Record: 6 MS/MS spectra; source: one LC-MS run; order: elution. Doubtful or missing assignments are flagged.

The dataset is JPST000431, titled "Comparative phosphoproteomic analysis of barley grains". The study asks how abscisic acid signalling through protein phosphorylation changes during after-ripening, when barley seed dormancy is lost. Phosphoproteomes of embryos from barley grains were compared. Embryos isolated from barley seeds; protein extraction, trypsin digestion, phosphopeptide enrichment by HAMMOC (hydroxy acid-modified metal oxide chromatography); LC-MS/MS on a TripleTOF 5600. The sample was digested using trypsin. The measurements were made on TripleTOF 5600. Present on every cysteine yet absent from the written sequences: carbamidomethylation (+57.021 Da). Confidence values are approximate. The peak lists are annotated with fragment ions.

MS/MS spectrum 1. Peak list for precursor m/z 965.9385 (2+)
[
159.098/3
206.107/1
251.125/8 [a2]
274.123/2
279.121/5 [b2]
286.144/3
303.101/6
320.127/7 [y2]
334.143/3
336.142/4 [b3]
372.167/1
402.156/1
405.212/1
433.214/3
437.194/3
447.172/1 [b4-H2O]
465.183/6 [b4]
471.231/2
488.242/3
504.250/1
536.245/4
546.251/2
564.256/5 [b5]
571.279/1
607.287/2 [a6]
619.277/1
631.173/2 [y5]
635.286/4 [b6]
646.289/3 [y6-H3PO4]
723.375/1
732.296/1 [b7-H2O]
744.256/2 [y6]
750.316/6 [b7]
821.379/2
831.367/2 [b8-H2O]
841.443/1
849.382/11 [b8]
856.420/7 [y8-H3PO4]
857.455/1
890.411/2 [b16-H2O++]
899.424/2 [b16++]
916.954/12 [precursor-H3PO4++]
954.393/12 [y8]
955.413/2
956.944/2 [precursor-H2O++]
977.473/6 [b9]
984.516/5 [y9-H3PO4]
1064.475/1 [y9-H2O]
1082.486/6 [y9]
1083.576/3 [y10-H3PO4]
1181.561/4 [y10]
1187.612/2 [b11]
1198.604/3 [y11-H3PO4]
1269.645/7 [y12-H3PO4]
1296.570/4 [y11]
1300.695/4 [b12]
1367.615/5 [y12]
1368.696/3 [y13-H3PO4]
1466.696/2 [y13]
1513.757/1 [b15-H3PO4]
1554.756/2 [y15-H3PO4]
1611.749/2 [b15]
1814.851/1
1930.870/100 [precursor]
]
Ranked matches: {"MFGEVADVKPLLS[Phospho]GSWD": "70%", "MFGEVADVKPLLSGS[Phospho]WD": "25%"}
The site of the modification is ambiguous.

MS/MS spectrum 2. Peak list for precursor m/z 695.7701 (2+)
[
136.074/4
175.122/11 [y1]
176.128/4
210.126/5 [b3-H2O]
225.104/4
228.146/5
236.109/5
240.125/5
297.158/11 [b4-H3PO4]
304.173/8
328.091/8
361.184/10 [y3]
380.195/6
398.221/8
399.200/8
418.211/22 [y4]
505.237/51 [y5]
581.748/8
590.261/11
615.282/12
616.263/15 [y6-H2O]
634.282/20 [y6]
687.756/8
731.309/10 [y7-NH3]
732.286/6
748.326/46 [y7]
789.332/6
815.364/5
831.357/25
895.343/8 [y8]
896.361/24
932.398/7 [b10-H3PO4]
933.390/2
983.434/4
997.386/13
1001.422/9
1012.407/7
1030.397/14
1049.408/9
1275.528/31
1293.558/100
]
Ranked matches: {"GGLS[Phospho]TM[Oxidation]NESGGER": "90%", "GGLST[Phospho]M[Oxidation]NESGGER": "5%"}
The site of the modification is ambiguous.
Modified residues: phosphorylation on S4 and oxidation on M6
Monoisotopic mass: 1389.5232 Da
Matched intensity: 38%

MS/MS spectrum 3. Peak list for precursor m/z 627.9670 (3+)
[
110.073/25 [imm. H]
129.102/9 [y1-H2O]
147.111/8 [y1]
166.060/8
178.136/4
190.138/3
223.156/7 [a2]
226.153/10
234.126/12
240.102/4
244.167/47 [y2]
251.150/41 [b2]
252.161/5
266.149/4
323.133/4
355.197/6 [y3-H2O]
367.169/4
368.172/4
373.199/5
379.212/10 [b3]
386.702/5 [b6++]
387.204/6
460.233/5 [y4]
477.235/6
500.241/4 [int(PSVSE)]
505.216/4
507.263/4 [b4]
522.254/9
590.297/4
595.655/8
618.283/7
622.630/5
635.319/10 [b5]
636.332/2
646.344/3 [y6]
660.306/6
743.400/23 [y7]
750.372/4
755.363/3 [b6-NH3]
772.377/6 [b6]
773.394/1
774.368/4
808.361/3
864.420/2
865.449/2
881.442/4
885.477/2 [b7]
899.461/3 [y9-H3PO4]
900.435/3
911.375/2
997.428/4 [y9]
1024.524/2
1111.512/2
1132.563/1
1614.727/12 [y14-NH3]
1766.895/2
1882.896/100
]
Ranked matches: {"LHQQQHLSS[Phospho]PSVSEPK": "80%", "LHQQQHLS[Phospho]SPSVSEPK": "20%"}
The site of the modification is ambiguous.

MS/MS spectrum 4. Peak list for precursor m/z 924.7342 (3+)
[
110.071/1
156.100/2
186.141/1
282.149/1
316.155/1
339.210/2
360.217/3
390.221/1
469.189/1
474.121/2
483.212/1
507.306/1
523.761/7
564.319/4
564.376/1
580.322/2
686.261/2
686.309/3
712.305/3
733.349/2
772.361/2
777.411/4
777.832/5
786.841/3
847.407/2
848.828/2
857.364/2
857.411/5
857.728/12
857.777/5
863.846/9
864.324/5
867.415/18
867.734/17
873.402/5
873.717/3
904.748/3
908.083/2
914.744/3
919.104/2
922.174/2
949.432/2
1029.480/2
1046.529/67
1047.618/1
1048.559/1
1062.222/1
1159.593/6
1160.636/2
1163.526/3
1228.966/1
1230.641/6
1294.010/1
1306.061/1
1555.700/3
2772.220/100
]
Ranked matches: unknown

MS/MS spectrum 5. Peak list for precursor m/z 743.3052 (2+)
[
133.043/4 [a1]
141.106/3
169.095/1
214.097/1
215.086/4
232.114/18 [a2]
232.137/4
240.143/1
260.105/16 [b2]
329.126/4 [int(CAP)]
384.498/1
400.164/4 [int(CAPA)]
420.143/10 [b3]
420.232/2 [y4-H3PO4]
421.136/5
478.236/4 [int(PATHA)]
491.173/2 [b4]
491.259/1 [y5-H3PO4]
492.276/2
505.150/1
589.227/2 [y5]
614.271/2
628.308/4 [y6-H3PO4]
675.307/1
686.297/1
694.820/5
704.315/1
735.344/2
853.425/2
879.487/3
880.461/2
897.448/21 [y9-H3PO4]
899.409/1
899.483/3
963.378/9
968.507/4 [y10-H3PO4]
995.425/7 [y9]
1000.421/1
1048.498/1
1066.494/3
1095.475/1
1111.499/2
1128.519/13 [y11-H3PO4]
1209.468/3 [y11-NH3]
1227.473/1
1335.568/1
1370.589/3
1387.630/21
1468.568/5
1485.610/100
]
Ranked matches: {"CVCAPATHAGS[Phospho]FK": "98%"}
Modified residues: phosphorylation on S11
Monoisotopic mass: 1484.5942 Da
Matched intensity: 38%

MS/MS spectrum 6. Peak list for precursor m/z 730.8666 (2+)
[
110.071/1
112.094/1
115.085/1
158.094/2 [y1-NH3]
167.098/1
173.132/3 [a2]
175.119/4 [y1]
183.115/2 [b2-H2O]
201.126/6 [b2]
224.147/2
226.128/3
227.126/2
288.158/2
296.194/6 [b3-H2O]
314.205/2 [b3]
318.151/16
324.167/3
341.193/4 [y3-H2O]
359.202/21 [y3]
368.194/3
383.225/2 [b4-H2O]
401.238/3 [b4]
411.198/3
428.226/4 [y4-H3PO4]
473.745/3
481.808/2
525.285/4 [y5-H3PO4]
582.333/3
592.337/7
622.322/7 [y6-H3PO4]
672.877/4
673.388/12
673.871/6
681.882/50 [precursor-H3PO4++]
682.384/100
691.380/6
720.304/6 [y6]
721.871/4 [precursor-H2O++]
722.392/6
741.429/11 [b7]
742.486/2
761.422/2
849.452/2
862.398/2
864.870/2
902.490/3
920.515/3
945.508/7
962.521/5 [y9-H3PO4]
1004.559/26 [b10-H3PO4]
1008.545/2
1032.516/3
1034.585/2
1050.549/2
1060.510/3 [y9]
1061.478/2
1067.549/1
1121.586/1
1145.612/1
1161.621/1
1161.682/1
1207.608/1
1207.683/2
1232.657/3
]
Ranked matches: {"LSLSPSRPPS[Phospho]PSR": "99%"}
Modified residues: phosphorylation on S10
Monoisotopic mass: 1459.7184 Da
Matched intensity: 42%